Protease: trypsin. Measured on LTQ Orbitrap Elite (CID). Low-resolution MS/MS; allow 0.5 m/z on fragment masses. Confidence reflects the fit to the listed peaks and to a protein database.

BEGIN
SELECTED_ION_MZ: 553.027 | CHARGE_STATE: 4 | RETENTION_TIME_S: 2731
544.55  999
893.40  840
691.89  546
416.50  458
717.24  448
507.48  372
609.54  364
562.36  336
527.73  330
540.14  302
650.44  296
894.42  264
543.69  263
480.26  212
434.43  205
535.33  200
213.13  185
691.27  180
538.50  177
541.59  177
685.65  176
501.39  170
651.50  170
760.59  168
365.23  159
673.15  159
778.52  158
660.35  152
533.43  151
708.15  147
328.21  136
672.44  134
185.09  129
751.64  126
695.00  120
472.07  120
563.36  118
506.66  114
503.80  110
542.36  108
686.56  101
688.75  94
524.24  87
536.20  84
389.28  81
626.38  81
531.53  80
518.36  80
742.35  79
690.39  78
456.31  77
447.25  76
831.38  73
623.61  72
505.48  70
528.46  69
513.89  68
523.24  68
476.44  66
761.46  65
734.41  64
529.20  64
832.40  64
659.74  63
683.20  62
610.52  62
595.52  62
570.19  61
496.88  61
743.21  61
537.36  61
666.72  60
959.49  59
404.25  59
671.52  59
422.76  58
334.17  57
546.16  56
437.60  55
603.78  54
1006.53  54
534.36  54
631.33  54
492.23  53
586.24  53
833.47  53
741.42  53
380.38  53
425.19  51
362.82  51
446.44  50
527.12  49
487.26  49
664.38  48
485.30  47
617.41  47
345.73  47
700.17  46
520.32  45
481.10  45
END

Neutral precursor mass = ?
(m/z − 1.00728) × 4 = 2208.079 Da.

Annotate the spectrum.
| m/z | ion |
|---|---|
| 404.25 | y3 +TRK |
| 562.36 | y5 +GT |
| 690.39 | y6 +Q |
| 389.28 | y7++ +S |
| 496.88 | y9++ +TN |
| 742.35 | y13++ |
| 570.19 | b5 |
| 527.73 | b9++ |
| 609.54 | b10++ +Y |
| 717.24 | b12++ +TN |
| 760.59 | b13++ +S |
| 507.48 | b13+++ |
| 487.26 | y4-H2O |
| 672.44 | y6-H2O or y17+++ |
| 563.36 | y5 M+1 |

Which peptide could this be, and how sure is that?
HGFIDRAEQYTNSQGTTRK
Match confidence: high, 99%
Not ruled out: none found